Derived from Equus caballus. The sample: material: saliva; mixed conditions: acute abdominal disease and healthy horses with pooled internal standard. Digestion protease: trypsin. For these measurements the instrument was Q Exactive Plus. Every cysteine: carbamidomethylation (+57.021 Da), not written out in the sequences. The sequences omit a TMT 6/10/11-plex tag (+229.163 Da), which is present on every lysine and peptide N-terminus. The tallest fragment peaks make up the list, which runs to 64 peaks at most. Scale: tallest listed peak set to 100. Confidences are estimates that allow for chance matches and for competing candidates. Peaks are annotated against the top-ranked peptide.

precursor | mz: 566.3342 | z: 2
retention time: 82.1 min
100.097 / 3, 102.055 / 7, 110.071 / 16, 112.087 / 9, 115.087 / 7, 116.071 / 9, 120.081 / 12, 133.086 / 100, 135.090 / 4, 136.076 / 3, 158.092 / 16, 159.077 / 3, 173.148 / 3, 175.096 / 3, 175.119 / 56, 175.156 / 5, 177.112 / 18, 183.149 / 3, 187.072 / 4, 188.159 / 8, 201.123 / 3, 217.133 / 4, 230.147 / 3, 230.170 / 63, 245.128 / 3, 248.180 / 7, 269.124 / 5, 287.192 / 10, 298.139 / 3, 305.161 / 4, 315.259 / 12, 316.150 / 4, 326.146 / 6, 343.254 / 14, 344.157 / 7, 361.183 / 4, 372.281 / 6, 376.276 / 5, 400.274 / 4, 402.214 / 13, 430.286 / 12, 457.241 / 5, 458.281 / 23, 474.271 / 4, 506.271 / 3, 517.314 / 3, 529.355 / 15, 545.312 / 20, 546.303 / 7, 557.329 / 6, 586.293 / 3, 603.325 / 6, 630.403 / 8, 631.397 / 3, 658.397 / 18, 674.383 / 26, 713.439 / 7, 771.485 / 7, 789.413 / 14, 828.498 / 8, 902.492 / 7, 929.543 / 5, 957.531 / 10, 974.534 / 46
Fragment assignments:
175.119: y1 +R
361.183: y3 +GE
474.271: y4 +L
674.383: y6 +SI
789.413: y7 +D
343.254: b1 +L
458.281: b2 +D
545.312: b3 +S
658.397: b4 +I
771.485: b5 +L
828.498: b6 +G
158.092: y1-NH3
344.157: y3-NH3
457.241: y4-NH3
315.259: a1
430.286: a2
517.314: a3
630.403: a4
557.329: p-H2O++
298.139: DSI-H2O internal
316.150: DSI internal
102.055: E immonium
112.087: R-NH3 immonium
230.170: whole tag
ID: LDSILGER (50%); LDSLLGER (50%)
Leucine and isoleucine cannot be told apart here.
Neutral mass: 1130.654 Da